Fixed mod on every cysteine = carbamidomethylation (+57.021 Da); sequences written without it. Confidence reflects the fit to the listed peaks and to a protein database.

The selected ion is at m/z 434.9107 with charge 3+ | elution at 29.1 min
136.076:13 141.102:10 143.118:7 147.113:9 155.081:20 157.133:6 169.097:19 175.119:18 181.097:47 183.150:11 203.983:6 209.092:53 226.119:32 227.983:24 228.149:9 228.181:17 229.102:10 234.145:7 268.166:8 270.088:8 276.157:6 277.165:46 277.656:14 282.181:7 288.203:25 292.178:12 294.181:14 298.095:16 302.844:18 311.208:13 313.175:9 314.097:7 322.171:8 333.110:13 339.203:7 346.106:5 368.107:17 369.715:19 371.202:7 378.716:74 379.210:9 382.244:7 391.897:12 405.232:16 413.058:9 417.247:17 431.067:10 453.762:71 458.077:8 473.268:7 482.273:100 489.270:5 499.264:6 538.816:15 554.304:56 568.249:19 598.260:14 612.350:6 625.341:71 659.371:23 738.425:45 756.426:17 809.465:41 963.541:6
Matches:
  EPLGPALAHEIR - confident, 99%
Elemental formula: C58H95N17O17
Monoisotopic mass: 1301.7092 Da
Intensity explained: 56%
Cleavages seen: 11 of 11
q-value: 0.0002
From protein: Methanethiol oxidase (SELENBP1, F7CI32)
Explained peaks:
482.273  y9++
453.762  y8++
625.341  y5+
554.304  y4+
209.092  b2-H2O+
738.425  y6+
809.465  y7+
226.119  int GPA
288.203  y2+
155.081  int GP
169.097  int PA
369.715  y6++
175.119  y1+
417.247  y3+
405.232  y7++
538.816  y10++
277.656  y4++
391.897  y11+++
141.102  int PA-CO
313.175  y5++
268.166  int PLG
339.203  int LGPA
282.181  int PAL
473.268  y9-H2O++
963.541  y9+
499.264  b10-H2O++

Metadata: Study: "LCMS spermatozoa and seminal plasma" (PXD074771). Source species: Equus caballus. The sample: material: seminal plasma. Enzymatic digestion was performed using trypsin. Spectra from Q Exactive HF, fragmentation method HCD.